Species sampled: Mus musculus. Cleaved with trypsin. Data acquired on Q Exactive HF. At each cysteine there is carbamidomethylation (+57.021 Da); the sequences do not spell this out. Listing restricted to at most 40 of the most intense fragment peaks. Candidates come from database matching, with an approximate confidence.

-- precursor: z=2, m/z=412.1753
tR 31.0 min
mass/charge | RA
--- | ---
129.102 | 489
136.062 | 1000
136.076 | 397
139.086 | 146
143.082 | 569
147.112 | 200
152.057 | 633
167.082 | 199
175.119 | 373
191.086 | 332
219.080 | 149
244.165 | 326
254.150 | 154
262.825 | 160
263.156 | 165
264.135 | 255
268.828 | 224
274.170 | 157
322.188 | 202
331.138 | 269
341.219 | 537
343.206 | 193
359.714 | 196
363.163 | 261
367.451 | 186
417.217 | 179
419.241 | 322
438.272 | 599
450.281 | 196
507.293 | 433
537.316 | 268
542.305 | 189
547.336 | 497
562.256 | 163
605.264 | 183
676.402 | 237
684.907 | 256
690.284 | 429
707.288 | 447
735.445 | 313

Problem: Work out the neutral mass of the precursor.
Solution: 822.336 Da [(m/z − 1.00728) × 2].

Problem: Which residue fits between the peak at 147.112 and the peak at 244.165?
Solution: That is a gap of 97.053, so it matches proline (P) (residue mass 97.053).

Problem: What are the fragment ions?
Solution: 147.112 (y1 +K), 244.165 (y2 +P), 341.219 (y3 +P), 438.272 (y4 +P), 605.264 (y5 +S[Phospho]), 219.080 (b2 +SM), 129.102 (y1-H2O), 507.293 (y5-H3PO4), 254.150 (y5-H3PO4++), 191.086 (a2)

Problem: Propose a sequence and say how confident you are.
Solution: SMS[Phospho]PPPK
Posterior probability: 0.99

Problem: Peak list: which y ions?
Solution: y1, y2, y3, y4 and y5.